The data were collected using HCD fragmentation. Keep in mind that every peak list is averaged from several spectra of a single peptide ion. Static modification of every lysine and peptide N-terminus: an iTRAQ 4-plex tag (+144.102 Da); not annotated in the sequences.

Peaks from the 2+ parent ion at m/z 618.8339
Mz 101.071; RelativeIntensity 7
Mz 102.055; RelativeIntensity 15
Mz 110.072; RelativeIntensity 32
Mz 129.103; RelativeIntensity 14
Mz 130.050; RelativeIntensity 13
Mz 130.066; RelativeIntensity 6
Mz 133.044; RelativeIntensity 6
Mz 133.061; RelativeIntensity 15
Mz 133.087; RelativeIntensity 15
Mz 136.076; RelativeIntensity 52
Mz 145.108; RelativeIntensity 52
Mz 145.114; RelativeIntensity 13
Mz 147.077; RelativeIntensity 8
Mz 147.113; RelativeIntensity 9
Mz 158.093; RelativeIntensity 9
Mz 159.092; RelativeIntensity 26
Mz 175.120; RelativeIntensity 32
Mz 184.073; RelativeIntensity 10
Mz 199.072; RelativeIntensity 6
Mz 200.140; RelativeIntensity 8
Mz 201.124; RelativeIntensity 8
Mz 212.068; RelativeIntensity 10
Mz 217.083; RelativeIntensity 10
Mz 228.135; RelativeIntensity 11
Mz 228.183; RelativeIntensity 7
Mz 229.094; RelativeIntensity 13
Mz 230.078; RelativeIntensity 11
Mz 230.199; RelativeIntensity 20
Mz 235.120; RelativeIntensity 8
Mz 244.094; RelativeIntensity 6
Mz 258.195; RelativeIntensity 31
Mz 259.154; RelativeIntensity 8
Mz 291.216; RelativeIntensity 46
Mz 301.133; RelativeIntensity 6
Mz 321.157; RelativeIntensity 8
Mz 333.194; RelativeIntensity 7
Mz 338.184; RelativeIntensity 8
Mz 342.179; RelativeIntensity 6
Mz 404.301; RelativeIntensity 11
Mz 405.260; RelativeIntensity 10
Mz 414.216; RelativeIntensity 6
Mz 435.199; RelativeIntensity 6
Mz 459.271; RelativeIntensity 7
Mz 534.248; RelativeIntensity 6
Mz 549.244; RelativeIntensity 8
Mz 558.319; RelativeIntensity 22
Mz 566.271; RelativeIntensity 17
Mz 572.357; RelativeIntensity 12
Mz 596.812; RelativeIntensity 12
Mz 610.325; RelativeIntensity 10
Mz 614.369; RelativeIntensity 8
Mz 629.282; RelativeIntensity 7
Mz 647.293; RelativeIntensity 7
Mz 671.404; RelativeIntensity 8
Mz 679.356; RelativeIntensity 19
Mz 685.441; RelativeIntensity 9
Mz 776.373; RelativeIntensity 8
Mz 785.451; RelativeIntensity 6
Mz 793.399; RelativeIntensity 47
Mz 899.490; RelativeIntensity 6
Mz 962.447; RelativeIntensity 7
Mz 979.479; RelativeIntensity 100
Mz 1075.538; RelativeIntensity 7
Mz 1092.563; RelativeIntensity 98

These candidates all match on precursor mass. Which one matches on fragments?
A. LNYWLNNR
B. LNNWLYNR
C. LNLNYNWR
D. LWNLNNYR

The answer is D.

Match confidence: 99%
Annotation:
ion	m/z
imm Y	136.076
tag ion	145.108
y1-17	158.093
imm W	159.092
y1	175.120
internal NL-28	200.140
internal NL	228.135
internal NN	229.094
a1	230.199
b1	258.195
internal WN	301.133
y2-17	321.157
y2	338.184
internal NLN	342.179
internal WNL	414.216
y3-17	435.199
y4-17	549.244
b3	558.319
y4	566.271
precursor-17(2+)	610.325
b4	671.404
y5	679.356
y6-17	776.373
b5	785.451
y6	793.399
b6	899.490
y7-17	962.447
y7	979.479